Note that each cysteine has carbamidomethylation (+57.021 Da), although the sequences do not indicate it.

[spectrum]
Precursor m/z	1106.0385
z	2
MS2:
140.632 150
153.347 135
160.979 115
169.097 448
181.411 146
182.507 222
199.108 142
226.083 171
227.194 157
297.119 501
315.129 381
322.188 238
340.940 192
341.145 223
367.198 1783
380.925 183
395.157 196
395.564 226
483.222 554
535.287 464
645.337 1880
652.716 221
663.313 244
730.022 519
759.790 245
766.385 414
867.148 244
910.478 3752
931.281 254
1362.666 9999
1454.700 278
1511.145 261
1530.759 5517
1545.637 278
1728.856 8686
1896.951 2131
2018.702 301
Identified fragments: 322.188 = y2 +FR, 645.337 = y5 +PPE, 910.478 = y8 +PPA, 1362.666 = y12, 1530.759 = y14 +PA, 1728.856 = y16 +PT, 1896.951 = y18 +PA, 315.129 = b3 +EAN, 483.222 = b5 +PA, 297.119 = b3-H2O, 395.157 = b4-NH3, 663.313 = b7-H2O, 169.097 = internal PA, 199.108 = internal PT, 367.198 = internal PAPT, 535.287 = internal PAPTPA
Call: EANPAPTPAPPEEPPAPPEFR (0.90)
Mods: none | Precursor mass error: -0.9 ppm | Explained intensity: 88% | Neutral mass: 2210.062 Da | Order not fixed by the main ion series: E1-N3, P4-A5, P6-T7, P8-A9, P10-E13, P14-A16, P17-E19, F20-R21

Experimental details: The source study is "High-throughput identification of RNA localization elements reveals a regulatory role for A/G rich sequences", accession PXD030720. The sample under study is from Mus musculus. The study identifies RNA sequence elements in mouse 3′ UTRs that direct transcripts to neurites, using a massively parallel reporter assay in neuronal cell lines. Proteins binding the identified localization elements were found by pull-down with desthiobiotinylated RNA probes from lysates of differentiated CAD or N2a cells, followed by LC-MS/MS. Desthiobiotinylated in vitro transcribed RNA probes on streptavidin beads incubated with differentiated CAD or N2a cell lysate; eluates TCA-precipitated, microwave-assisted trypsin digestion; nanoAcquity UPLC with Q Exactive, HCD; MaxQuant label-free. Proteins were digested with trypsin. Instrument used: Q Exactive HF. The peak lists were processed by MaxQuant, which moves fragments of known charge to their 1+ m/z.